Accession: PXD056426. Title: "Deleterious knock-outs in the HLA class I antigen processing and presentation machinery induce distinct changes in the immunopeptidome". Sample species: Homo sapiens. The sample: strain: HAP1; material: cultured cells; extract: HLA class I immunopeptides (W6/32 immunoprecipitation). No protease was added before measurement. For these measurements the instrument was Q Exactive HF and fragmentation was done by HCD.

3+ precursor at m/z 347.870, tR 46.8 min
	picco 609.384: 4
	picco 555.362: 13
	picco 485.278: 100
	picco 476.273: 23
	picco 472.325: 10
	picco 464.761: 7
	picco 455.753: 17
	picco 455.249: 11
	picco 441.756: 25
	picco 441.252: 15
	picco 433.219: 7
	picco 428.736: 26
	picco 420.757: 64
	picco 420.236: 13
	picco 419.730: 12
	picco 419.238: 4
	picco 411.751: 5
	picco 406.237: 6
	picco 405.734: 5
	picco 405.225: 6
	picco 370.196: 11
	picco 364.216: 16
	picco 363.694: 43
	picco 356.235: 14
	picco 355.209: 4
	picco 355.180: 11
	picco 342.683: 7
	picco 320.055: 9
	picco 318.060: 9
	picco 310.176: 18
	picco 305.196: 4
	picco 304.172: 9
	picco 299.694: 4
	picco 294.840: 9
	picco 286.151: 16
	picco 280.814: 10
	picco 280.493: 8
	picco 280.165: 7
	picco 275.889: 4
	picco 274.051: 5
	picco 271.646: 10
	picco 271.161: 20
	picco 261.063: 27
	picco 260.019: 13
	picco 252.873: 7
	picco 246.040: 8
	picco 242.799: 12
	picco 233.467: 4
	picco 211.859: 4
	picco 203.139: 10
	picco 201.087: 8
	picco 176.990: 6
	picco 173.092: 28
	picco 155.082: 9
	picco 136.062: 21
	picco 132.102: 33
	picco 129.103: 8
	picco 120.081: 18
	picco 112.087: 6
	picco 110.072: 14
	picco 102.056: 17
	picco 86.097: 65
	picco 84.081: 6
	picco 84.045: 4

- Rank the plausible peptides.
    REFHRIAL	very high, 99%

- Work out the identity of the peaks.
  - 132.102: y1
- 203.139: y2
- 472.325: y4
- 609.384: y5
- 305.196: y5^2+
- 286.151: b2
- 433.219: b3
- 363.694: b5^2+
- 420.236: b6^2+
- 455.753: b7^2+
- 355.180: b5-17^2+
- 405.225: a3
- 84.045: E-18 immonium
- 86.097: L/I immonium
- 102.056: E immonium
- 110.072: H immonium
- 112.087: R-17 immonium
- 120.081: F immonium

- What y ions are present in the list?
  y1, y2, y4 and y5.

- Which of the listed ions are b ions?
  b2, b3, b5, b6 and b7.

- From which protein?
  Lon protease homolog 2, peroxisomal (LONP2, Q86WA8), residues 394 to 401.